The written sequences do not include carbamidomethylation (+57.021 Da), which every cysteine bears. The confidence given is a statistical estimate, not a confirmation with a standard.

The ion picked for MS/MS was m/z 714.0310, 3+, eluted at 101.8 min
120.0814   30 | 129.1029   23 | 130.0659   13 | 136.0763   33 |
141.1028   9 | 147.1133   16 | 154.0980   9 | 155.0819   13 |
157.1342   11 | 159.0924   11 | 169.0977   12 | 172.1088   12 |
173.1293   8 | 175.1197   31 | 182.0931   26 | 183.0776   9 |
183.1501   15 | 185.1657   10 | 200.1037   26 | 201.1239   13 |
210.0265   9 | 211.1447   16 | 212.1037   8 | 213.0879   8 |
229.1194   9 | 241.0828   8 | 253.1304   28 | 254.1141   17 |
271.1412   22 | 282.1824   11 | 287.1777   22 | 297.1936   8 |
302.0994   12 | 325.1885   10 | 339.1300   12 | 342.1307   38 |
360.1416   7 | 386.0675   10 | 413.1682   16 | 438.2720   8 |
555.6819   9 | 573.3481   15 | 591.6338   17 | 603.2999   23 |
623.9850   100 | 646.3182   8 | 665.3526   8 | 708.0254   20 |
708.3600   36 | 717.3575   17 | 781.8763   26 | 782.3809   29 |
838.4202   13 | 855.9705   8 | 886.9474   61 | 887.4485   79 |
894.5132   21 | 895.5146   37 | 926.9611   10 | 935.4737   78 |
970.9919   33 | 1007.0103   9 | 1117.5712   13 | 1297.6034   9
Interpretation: QAAPPIELDAVW[Dioxidation]EDIRER
Estimated confidence: 70%
Observed mass: 2139.071 Da
Identified fragments: internal AP-CO = 141.10; W immonium = 159.09; internal AP = 169.10; a2 = 172.11; y1 = 175.12; b2-H2O = 182.09; b2-NH3 = 183.08; internal PI-CO = 183.15; b2 = 200.10; internal LD-CO = 201.12; internal PI = 211.14; internal LD = 229.12; b3-H2O = 253.13; b3-NH3 = 254.11; b3 = 271.14; y4++ = 287.18; y4 = 573.35; y9++ = 603.30; y15+++ = 623.99; internal PPIELD = 665.35; precursor-H2O+++ = 708.03; precursor-NH3+++ = 708.36; y11++ = 717.36; y12++ = 781.88; y12++ iso1 = 782.38; y13++ = 838.42; y14++ = 886.95; y14++ iso1 = 887.45; y15-NH3++ = 926.96; y16++ = 970.99

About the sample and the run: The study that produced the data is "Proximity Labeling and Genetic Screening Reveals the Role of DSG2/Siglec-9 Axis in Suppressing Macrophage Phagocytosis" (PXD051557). The sample material stems from Homo sapiens. The sample: strain: A375 melanoma cell line; material: cells; extract: streptavidin enrichment of biotinylated proteins. Proteolysis was carried out with trypsin. Note that the data were acquired on Q Exactive with HCD fragmentation.